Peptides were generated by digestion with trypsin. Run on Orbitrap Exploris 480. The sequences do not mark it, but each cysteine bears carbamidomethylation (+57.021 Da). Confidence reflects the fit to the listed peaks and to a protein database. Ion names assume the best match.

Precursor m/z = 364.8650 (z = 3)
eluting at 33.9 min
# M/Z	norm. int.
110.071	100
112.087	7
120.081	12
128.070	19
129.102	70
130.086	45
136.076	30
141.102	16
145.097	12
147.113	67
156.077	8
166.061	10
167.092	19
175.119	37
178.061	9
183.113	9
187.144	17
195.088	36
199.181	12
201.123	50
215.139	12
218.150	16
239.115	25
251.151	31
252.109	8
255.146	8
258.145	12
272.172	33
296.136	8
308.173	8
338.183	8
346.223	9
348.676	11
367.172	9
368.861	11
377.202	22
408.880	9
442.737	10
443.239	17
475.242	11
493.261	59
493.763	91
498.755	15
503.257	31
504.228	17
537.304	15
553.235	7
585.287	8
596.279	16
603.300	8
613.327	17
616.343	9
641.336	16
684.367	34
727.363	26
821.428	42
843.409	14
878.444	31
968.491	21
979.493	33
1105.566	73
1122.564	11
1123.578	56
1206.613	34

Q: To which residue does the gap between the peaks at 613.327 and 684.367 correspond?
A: They sit 71.040 apart, and that matches alanine (A) (residue mass 71.037).

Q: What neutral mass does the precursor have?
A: Neutral mass = 3 × (m/z − 1.00728) = 1091.573 Da.

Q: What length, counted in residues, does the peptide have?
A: The peptide has 10 residues.

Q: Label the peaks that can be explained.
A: 110.07 -> imm(H), 129.10 -> y1-H2O, 130.09 -> y1-NH3, 147.11 -> y1, 187.14 -> a2, 215.14 -> b2, 258.15 -> y2-H2O, 296.14 -> TGH internal, 308.17 -> AHV internal, 338.18 -> HVT internal, 367.17 -> TGHA internal, 377.20 -> y3, 613.33 -> y5, 684.37 -> y6, 821.43 -> y7, 878.44 -> y8, 979.49 -> y9

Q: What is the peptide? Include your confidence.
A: LTGHAHVTEK (firm)

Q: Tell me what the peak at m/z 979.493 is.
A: For m/z 979.493, the assignment is y9: the last 9 residues (TGHAHVTEK), charge 1+.

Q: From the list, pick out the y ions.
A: y1, y3, y5, y6, y7, y8 and y9.

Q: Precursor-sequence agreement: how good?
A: m/z calculated: 364.8647. Resulting error: +0.7 ppm.

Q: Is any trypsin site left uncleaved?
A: The peptide contains none.